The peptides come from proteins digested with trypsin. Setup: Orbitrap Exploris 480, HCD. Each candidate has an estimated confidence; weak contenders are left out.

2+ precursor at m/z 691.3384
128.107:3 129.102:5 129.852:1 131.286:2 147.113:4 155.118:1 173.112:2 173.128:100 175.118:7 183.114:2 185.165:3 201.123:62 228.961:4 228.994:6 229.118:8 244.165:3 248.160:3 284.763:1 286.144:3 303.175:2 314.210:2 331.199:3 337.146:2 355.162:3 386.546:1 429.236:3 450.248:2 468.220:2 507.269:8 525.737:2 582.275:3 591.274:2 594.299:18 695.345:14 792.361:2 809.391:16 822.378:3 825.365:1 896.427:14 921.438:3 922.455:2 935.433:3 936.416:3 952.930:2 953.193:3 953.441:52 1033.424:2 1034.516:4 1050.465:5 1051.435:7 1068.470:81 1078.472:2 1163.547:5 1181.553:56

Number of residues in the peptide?
13 residues.

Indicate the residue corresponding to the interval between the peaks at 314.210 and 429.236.
The separation is 115.026, consistent with aspartate (D) at residue mass 115.027.

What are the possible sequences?
#1 TVIDGSNTSGFQR - 0.99

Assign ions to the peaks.
173.128 (a2) | 1068.470 (y10) | 201.123 (b2) | 1181.553 (y11) | 953.441 (y9) | 594.299 (y5) | 809.391 (y7) | 695.345 (y6) | 896.427 (y8) | 507.269 (y4) | 229.118 (ID internal) | 175.118 (y1) | 1051.435 (y10-17) | 1163.547 (y11-18) | 1050.465 (y10-18) | 936.416 (y9-17) | 429.236 (b4) | 935.433 (y9-18) | 582.275 (y11-18^2+) | 183.114 (b2-18) | 303.175 (y2) | 792.361 (y7-17) | 450.248 (y3) | 525.737 (y10-18^2+) | 468.220 (y9-18^2+) | 314.210 (b3) | 591.274 (y11^2+)

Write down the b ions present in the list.
b2, b3 and b4.